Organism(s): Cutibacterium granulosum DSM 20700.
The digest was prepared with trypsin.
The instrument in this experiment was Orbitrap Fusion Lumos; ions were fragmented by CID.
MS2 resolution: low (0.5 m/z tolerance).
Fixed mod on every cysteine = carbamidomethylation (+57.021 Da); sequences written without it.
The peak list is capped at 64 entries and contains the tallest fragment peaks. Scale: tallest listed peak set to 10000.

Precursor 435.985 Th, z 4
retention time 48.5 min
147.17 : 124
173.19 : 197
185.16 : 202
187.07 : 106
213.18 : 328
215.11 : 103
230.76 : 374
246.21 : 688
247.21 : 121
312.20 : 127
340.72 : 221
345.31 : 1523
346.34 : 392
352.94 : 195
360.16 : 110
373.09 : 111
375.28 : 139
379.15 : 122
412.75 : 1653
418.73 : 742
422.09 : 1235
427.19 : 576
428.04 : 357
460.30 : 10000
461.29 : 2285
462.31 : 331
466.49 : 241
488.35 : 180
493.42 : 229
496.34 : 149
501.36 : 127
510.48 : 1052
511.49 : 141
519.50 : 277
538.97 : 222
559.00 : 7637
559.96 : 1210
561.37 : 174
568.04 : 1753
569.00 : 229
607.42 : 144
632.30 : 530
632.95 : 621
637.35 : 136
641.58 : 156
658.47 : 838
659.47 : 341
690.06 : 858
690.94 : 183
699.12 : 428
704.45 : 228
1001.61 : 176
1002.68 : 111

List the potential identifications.
ELSIKHDVDPFDVVK
Match probability: 99%

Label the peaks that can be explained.
  246.21 y2
  345.31 y3
  460.30 y4
  230.76 y4^2
  704.45 y6
  519.50 b9^2
  568.04 b10^2
  699.12 b12^2
  510.48 b9-18^2
  559.00 b10-18^2
  632.30 b11-18^2
  422.09 b11-18^3
  690.06 b12-18^2
  461.29 y4 iso1